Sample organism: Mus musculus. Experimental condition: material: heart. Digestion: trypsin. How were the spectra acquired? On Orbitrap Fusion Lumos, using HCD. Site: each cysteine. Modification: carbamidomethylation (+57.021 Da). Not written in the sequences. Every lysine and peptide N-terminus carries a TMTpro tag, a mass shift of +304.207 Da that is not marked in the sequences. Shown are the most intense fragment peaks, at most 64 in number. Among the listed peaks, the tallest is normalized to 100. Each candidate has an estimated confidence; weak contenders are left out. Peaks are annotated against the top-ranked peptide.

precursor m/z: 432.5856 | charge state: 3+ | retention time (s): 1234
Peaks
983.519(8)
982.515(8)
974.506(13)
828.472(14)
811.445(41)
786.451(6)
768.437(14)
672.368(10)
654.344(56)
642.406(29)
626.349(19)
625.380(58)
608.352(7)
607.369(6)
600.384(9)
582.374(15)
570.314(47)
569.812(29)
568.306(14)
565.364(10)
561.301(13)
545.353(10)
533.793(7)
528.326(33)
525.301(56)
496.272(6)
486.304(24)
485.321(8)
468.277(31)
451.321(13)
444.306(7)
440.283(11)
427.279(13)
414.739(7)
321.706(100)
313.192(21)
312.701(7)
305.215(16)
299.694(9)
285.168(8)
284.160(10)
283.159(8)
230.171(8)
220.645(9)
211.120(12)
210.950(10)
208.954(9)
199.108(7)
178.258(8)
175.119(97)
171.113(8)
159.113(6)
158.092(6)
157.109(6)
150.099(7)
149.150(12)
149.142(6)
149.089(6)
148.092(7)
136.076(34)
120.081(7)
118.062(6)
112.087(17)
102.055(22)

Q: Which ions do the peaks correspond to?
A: 175.119 [y1]; 444.306 [y3]; 545.353 [y4]; 642.406 [y5]; 321.706 [y5(2+)]; 828.472 [y7]; 414.739 [y7(2+)]; 468.277 [b1]; 525.301 [b2]; 654.344 [b3]; 157.109 [y1-H2O]; 158.092 [y1-NH3]; 427.279 [y3-NH3]; 528.326 [y4-NH3]; 625.380 [y5-NH3]; 312.701 [y5-H2O(2+)]; 313.192 [y5-NH3(2+)]; 811.445 [y7-NH3]; 440.283 [a1]; 626.349 [a3]; 171.113 [internal PT-CO]; 199.108 [internal PT]; 102.055 [E immonium]; 112.087 [R-NH3 immonium]; 136.076 [Y immonium]; 305.215 [whole tag]

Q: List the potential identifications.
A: YGEPTLRR
Conf.: confident, 99%
Other contenders: none close

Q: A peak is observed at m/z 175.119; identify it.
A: The ion observed at m/z 175.119 is y1. It represents the last residue (R), charge 1+.